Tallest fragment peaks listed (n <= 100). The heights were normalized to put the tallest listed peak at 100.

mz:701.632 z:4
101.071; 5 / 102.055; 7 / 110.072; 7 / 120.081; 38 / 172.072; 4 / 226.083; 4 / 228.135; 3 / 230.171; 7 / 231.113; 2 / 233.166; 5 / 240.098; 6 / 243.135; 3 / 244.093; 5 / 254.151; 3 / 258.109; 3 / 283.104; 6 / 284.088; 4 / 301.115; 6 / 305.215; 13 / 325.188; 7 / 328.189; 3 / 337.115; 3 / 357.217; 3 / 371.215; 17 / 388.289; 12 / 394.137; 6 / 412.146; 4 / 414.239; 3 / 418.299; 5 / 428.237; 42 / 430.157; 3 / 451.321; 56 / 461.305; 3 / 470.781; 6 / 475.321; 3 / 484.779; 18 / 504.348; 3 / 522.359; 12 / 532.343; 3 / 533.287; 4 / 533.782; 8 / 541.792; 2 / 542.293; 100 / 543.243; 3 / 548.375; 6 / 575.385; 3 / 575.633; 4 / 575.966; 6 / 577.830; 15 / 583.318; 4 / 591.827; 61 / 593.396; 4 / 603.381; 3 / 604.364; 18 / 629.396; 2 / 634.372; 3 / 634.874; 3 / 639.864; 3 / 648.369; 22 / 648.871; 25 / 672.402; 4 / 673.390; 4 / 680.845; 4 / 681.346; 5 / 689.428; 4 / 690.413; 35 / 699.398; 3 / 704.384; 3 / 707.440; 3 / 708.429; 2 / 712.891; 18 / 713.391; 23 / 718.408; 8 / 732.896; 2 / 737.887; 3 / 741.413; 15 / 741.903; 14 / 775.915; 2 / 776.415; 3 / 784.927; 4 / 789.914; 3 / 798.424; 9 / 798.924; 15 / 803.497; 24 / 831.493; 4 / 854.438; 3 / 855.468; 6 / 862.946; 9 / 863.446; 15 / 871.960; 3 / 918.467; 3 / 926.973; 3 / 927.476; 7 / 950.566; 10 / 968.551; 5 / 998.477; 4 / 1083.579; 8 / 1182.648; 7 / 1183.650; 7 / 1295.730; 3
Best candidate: [TMTpro]-LGEHNIN[Ammonia-loss]VLEGNEQFVNSAK[TMTpro]
Est. probability: 25%
Close rivals: [TMTpro]-LGEHNINVLEGN[Ammonia-loss]EQFVNSAK[TMTpro] - 5%; [TMTpro]-LGEHNINVLEGNEQFVN[Ammonia-loss]SAK[TMTpro] - 5%
Neutral mass: 2802.499 Da
Ion assignments (first sequence):
101.07  immonium Q
102.06  immonium E
110.07  immonium H
120.08  immonium F
283.10  int. EGN-H2O
301.12  int. EGN
305.22  cleaved tag
371.22  b4^2
418.30  b1
428.24  b5^2
430.16  int. EGNE
451.32  y1
475.32  b2
484.78  b6^2
504.35  y2-H2O
522.36  y2
533.29  b7^2
604.36  b3
855.47  b5
968.55  b6

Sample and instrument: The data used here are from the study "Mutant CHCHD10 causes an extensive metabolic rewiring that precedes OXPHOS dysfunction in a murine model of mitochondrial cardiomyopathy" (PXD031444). The biological material was derived from Mus musculus. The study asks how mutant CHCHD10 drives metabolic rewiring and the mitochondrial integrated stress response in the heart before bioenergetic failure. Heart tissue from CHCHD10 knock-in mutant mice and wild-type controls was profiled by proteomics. Sample details: material: heart. Cleavage enzyme: trypsin. Fragment spectra were generated by HCD and measured on Orbitrap Fusion Lumos.